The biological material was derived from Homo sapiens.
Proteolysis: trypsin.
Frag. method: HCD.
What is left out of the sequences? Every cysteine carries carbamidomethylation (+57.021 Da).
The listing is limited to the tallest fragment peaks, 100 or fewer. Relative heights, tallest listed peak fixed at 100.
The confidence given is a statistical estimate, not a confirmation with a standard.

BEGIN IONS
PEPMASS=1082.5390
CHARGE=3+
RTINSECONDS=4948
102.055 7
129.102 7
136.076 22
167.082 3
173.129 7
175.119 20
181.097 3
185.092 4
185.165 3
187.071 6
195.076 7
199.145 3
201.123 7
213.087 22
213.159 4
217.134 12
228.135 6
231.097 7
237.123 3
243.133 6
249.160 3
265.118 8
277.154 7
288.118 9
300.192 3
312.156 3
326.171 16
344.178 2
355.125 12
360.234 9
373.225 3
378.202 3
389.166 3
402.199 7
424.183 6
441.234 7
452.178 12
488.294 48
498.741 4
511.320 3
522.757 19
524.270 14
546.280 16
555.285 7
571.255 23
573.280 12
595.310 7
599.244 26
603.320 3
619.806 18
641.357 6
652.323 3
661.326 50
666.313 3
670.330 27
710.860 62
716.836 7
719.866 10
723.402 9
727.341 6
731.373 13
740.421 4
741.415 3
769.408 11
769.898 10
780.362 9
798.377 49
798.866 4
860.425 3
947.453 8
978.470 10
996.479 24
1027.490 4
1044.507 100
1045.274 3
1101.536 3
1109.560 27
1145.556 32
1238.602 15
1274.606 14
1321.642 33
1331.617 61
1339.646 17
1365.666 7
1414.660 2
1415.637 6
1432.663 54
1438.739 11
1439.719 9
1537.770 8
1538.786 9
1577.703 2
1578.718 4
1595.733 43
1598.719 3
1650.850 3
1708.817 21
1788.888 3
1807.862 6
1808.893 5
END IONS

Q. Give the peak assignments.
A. y1 = 175.119, y3 = 360.234, y4 = 488.294, y5 = 603.320, y6 = 731.373, y7 = 860.425, y8 = 947.453, y9 = 1044.507, y9 2+ = 522.757, y10 = 1145.556, y10 2+ = 573.280, y11 = 1274.606, y12 = 1331.617, y12 2+ = 666.313, y13 = 1432.663, y13 2+ = 716.836, y14 = 1595.733, y15 = 1708.817, y16 = 1807.862, b4 = 355.125, b5 = 452.178, b6 = 599.244, b7 = 727.341, b8 = 798.377, b10 = 996.479, b10 2+ = 498.741, b11 = 1109.560, b11 2+ = 555.285, b12 = 1238.602, b12 2+ = 619.806, b13 = 1339.646, b13 2+ = 670.330, b14 = 1438.739, b14 2+ = 719.866, b15 = 1537.770, b15 2+ = 769.408, b21 2+ = 1101.536, y9-NH3 = 1027.490, y13-H2O = 1414.660, y13-NH3 = 1415.637, y14-H2O = 1577.703, y14-NH3 = 1578.718, b8-H2O = 780.362, b10-H2O = 978.470, b11-H2O 2+ = 546.280, b13-H2O = 1321.642, b13-H2O 2+ = 661.326, b14-H2O 2+ = 710.860, a2 = 213.087, a5 = 424.183, a6 = 571.255, int PS-H2O = 167.082, int TV-CO = 173.129, int PS = 185.092, int VL-CO = 185.165, int EG = 187.071, int VV = 199.145, int TV = 201.123, int VL = 213.159, int ET = 231.097, int YT-CO = 237.123, int IE = 243.133, int LY-CO = 249.160, int YT = 265.118, int LY = 277.154, int TGE = 288.118, int TVV = 300.192, int TIE-H2O = 326.171, int TIE = 344.178, int PFK = 373.225, int LYT = 378.202, int TGET = 389.166, int PTIE = 441.234, imm. E = 102.055, imm. Y = 136.076, b15 M+1 = 1538.786

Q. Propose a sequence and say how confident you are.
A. (pyro)-QEGGPFKAPTIETVVLYTGETPSEQDQGKR [99%]

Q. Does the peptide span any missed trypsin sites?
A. 2; cleavage was missed after K7 and K29.

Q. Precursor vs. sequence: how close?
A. Calculated m/z: 1082.5369; error: +2.0 ppm.

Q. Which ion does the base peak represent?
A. You are looking at y9 at m/z 1044.507, which corresponds to the last 9 residues (PSEQDQGKR), charge 1+.